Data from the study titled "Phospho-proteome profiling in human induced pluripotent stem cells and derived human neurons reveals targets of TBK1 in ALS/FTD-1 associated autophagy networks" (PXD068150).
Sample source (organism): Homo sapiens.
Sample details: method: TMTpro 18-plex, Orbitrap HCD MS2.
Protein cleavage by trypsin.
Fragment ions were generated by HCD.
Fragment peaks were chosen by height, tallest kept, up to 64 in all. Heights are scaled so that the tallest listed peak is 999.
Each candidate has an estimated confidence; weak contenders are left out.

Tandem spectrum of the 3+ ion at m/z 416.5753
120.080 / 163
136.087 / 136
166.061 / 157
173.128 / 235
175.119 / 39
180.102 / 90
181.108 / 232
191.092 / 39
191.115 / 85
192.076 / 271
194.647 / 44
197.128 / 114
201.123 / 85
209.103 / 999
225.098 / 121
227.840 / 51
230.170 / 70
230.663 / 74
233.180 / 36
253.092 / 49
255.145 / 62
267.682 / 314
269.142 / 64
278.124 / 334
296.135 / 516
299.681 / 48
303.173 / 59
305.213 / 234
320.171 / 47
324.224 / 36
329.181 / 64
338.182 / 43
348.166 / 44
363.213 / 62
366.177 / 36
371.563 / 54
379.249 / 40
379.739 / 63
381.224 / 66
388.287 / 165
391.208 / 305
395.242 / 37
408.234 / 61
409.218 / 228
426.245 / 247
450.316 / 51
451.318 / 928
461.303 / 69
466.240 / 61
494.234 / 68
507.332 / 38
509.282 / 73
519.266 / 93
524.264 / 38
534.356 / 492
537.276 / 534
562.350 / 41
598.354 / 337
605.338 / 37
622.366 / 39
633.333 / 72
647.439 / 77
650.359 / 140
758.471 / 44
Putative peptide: AHSIQIM[Oxidation]K[TMTpro] (confidence 0.99)
Molecular formula: C48[13C]7H95N13[15N]2O15S
Monoisotopic mass: 1246.7028 Da
Mass error: +1.0 ppm
Share of listed intensity explained: 72%
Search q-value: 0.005
Organism: Homo sapiens
Stretches of unproven order: A1-H2
Fragment annotation:
internal SI-CO	173.128
a2+	181.108
b2-H2O+	191.092
internal SI	201.123
b2+	209.103
internal HS	225.098
y2-CH4SO++	267.682
b5++	269.142
b3-H2O+	278.124
b3+	296.135
y2++	299.681
tag ion	305.213
internal HSI-H2O	320.171
internal SIQ	329.181
internal HSI	338.182
a4+	381.224
b4-H2O+	391.208
prec-CH4SO+++	395.242
b4+	409.218
y1+	451.318
internal HSIQ	466.240
a5+	509.282
b5-H2O+	519.266
y2-CH4SO+	534.356
b5+	537.276
y2+	598.354
a6+	622.366
b6-NH3+	633.333
y3-CH4SO+	647.439
b6+	650.359